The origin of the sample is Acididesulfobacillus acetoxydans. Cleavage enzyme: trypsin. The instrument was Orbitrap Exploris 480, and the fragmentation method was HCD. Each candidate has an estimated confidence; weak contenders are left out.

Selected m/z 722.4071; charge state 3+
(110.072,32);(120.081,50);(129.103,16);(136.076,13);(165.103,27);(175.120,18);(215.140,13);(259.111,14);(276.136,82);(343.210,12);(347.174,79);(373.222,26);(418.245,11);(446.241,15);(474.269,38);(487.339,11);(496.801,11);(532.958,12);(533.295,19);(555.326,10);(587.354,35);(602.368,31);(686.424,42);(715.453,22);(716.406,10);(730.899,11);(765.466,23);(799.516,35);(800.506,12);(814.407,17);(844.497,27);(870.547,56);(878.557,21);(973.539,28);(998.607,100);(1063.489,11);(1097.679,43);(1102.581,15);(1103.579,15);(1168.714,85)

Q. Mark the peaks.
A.
m/z 175.120: y1 +R
m/z 487.339: y4 +LAK
m/z 602.368: y5 +D
m/z 715.453: y6 +I
m/z 844.497: y7 +E
m/z 973.539: y8 +E
m/z 1102.581: y9 +E
m/z 555.326: b5
m/z 765.466: b7 +PL
m/z 878.557: b8 +L
m/z 496.801: b9++ +N
m/z 215.140: a2
m/z 716.406: parent-H2O+++
m/z 1103.579: y9 13C

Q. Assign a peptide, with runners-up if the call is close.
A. EIGRVPLLNAEEEIDLAKR
Estimated confidence: firm
Further peaks fit a co-eluting peptide: FQAVQALVLTPTR (2+, m/z 722.43): b2 276.136, b3 347.174, y3 373.222, b4 446.241, y4 474.269, y5 587.354, y6 686.424, y8 870.547, y9 998.607, y10 1097.679, y11 1168.714